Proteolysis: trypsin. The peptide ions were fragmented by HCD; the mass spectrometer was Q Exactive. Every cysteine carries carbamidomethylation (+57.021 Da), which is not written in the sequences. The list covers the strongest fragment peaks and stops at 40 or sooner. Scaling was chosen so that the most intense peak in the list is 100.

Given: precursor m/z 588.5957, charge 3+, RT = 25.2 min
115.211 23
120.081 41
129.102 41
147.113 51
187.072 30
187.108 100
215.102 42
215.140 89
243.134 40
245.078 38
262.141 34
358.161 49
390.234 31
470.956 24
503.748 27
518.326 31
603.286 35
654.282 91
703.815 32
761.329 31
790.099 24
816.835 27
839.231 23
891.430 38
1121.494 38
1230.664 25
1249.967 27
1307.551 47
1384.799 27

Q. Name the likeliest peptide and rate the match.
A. IEDVGEDDEEDKKDK
ID confidence: 90%

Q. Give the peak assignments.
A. 129.102 = y1-H2O, 147.113 = y1, 187.072 = int. GE, 187.108 = y3-NH3²⁺, 215.102 = int. DV, 215.140 = a2, 243.134 = b2, 245.078 = int. ED, 262.141 = y2, 358.161 = b3, 390.234 = y3, 503.748 = y8²⁺, 518.326 = y4, 654.282 = y11²⁺, 703.815 = y12²⁺, 761.329 = y13²⁺, 816.835 = y14-H2O²⁺, 891.430 = y7, 1121.494 = y9, 1307.551 = y11

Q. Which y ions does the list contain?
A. y1, y2, y3, y4, y7, y8, y9, y11, y12 and y13.

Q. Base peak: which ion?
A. The peak at m/z 187.108 is the ion y3-NH3²⁺, which here means the last 3 residues (KDK), charge 2+ after loss of ammonia.

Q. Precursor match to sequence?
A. Expected m/z 588.5988; deviation -5.2 ppm.